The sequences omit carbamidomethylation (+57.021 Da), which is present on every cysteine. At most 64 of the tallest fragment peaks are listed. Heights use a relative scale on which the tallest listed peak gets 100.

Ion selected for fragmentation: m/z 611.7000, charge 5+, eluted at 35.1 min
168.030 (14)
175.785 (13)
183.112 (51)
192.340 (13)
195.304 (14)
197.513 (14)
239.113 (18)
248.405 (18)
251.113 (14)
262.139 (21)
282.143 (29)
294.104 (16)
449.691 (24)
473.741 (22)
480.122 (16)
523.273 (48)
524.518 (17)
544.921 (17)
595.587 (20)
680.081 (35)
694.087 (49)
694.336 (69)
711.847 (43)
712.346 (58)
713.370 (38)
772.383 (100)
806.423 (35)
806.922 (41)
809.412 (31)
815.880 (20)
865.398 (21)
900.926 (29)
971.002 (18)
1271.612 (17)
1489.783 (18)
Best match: (-17.03)-QVAGYTHPTSGTIKFEGHDVHAEYASLR
Confidence: 60%
Could also be: something else (prob. 40%)
Neutral mass: 3053.464 Da
Ions assigned:
  772.383 y21+++
  183.112 a2
  523.273 y9++
  809.412 y7
  282.143 b3
  473.741 y8++
  815.880 y14++

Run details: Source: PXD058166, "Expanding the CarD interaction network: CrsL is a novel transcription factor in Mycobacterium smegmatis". The sample was prepared from Mycolicibacterium smegmatis. Sample details: material: cells; genotype: wild type (untagged); time: stationary phase (24 h); medium: Middlebrook 7H9 with 0.2% glycerol and 0.05% Tween 80; extract: anti-FLAG immunoprecipitation eluate. The proteins were cleaved with trypsin. The instrument in this experiment was Orbitrap Fusion Lumos; ions were fragmented by HCD.